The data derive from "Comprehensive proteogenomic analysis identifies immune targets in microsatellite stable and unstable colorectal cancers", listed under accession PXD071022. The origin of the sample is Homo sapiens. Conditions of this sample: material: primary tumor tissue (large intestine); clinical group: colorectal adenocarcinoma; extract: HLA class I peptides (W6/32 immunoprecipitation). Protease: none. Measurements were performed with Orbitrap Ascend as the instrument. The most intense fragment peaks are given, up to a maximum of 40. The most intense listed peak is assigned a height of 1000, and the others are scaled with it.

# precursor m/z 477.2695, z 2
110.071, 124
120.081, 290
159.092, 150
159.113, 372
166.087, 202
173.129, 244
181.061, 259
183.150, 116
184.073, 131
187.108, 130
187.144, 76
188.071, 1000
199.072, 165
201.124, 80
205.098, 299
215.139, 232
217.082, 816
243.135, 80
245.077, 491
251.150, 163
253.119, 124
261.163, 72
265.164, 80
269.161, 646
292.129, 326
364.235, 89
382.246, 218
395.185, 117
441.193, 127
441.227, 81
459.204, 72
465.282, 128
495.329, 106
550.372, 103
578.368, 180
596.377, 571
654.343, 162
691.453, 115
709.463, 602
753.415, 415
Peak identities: 269.161 [y2] | 382.246 [y3] | 495.329 [y4] | 596.377 [y5] | 709.463 [y6] | 245.077 [b2] | 251.150 [y2-H2O] | 364.235 [y3-H2O] | 578.368 [y5-H2O] | 691.453 [y6-H2O] | 217.082 [a2] | 187.144 [internal LT-CO] | 215.139 [internal LT] | 243.135 [internal EL] | 465.282 [internal TLLH] | 110.071 [imm H]
Proposed peptides:
* DELTLLHL [high, 99%]
Modifications: none
Molecular formula: C43H72N10O14
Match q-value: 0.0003
From protein: Heat shock protein 75 kDa, mitochondrial (TRAP1, Q12931)
Position in protein: 532-539
Species: Homo sapiens
Order taken from the database: D1-E2, H7-L8